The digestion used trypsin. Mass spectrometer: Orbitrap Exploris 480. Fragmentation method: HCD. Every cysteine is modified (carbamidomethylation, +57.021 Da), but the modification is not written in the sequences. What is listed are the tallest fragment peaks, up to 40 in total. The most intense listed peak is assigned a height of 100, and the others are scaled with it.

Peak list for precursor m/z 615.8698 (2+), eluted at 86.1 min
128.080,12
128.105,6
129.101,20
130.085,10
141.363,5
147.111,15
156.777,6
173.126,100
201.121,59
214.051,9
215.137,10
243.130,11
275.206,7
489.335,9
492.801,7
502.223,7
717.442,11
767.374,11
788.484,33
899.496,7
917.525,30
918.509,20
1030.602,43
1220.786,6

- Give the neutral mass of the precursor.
  1229.725 Da. Working: subtract the proton mass 1.00728 from the m/z, then multiply by 2.

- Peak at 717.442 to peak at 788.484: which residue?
  Difference 71.042, in line with alanine (A) (residue mass 71.037).

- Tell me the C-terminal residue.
  Lysine, K.

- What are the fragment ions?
  147.111 y1, 275.206 y2, 489.335 y4, 717.442 y6, 788.484 y7, 917.525 y8, 1030.602 y9, 201.121 b2, 129.101 y1-18, 130.085 y1-17, 173.126 a2, 215.137 int. TL, 243.130 int. LE

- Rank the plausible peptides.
  1. TVLEALDTLKK, confident

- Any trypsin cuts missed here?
  The number of missed sites is 1: after K10.